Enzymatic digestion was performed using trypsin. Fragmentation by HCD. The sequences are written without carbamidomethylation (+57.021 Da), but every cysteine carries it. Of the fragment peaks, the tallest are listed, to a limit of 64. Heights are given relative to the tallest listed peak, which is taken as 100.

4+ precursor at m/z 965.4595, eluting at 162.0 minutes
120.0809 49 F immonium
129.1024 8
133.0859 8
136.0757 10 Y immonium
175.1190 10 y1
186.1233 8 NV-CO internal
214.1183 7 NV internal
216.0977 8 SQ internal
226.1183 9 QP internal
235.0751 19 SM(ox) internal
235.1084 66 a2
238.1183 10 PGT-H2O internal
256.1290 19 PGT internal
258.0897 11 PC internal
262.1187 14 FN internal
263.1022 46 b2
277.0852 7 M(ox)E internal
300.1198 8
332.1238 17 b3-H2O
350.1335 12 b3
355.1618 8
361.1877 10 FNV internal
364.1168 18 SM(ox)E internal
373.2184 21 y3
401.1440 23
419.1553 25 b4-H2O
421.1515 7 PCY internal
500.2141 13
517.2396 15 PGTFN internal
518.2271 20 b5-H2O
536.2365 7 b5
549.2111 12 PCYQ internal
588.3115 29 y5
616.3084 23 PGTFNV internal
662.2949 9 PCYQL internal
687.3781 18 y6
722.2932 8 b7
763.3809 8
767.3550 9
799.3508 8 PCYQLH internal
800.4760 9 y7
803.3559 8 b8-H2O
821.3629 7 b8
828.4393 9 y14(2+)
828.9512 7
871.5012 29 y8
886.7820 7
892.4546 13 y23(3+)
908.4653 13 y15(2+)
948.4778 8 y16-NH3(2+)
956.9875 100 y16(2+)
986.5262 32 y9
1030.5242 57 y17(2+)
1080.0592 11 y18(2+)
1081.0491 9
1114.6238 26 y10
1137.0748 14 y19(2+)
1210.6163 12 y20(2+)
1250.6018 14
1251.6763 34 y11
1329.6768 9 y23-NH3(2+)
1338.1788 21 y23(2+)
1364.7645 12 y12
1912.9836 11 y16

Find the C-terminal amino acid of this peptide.
That is arginine (R).

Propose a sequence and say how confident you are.
DFSSVEGVSM(ox)EPGTFNVFPCYQLHKDALVSQPTR [0.99]

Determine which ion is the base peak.
mz=956.9875; ion=y16(2+); description=the last 16 residues (PCYQLHKDALVSQPTR), charge 2+

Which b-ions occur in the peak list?
b2, b3, b5, b7 and b8.

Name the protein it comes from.
Collagen alpha-1(XIV) chain (COL14A1, Q05707), residues 1242 to 1275.

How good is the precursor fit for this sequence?
m/z calculated: 965.4580. Resulting error: +1.5 ppm.